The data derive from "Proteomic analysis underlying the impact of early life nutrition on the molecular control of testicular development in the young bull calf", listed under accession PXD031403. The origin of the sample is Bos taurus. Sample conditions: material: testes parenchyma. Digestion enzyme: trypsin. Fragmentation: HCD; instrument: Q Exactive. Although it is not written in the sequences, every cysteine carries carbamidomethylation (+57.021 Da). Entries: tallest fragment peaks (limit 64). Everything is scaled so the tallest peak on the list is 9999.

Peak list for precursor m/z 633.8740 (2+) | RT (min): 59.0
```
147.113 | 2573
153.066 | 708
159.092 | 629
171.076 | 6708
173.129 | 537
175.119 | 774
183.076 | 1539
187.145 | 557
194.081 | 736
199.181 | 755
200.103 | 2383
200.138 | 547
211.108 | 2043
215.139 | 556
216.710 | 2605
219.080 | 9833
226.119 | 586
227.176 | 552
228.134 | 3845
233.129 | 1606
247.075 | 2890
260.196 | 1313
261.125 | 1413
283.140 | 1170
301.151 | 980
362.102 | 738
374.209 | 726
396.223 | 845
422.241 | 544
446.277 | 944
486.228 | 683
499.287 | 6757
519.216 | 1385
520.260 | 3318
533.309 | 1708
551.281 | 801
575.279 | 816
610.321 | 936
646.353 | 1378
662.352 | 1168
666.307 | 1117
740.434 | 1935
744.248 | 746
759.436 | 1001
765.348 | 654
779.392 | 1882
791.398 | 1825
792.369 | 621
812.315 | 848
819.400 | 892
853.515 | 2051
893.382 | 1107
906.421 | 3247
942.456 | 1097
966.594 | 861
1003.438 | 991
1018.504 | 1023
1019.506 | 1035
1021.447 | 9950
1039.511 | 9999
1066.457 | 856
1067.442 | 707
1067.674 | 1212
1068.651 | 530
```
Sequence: AQTLILQPPTGK
How sure: 0.99
Modified residues: none
Error: -0.7 ppm
Explained intensity: 19%
Bond coverage: 6 of 11
Organism: Bos taurus
Precursor neutral mass: 1265.733 Da
Order not shown by the fragments: A1-Q2, L6-Q7, P8-G11
Peaks accounted for:
y_1: 147.113
b_2-NH3: 183.076
b_2: 200.103
b_3-H2O: 283.140
b_3: 301.151
b_4-H2O: 396.223
y_5: 499.287
y_6-NH3: 610.321
y_7: 740.434
y_8: 853.515
y_9: 966.594
Likely co-fragmented peptide: DMDDEESWIK (2+, m/z 634.26): b_2 247.075, y_2 260.196, b_3 362.102, y_3 446.277, y_4 533.309, y_5 662.352, y_6 791.398, y_7 906.421, y_8 1021.447